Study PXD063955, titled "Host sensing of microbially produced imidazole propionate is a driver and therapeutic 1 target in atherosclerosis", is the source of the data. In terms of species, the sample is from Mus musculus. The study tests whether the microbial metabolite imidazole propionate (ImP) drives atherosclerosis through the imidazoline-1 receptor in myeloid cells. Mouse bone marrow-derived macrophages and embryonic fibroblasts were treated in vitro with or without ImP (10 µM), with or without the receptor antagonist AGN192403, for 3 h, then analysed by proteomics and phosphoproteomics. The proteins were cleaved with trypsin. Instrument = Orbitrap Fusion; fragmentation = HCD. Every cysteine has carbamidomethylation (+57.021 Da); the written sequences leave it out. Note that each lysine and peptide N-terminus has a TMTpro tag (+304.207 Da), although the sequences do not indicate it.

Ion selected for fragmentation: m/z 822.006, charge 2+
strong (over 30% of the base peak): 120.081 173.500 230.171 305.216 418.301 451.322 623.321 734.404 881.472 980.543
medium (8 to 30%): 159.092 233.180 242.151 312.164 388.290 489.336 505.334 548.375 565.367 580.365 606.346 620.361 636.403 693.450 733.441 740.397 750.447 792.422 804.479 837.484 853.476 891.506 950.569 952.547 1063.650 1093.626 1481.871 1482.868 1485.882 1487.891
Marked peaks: 451.322 -> y1+ +K | 580.365 -> y2+ +E | 693.450 -> y3+ +L | 418.301 -> b1+ +L | 489.336 -> b2+ +A | 636.403 -> b3+ +F | 750.447 -> b4+ +N | 837.484 -> b5+ +S | 950.569 -> b6+ +L | 1063.650 -> b7+ +L | 120.081 -> immonium F | 305.216 -> intact tag
Best hit: LAFNSLLEK, probability 99%
Elemental formula: C64[13C]14H129N13[15N]4O20; Explained intensity: 34%; Bonds covered: 8 of 8; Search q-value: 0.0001; Order not shown by the fragments: none
Likely also present: SLVEASSSGVSVLSLCEK, charge 3, m/z 820.79; its peaks: 505.334 -> b2+ | 733.441 -> b4+ | 740.397 -> y3+ | 804.479 -> b5+ | 853.476 -> y4+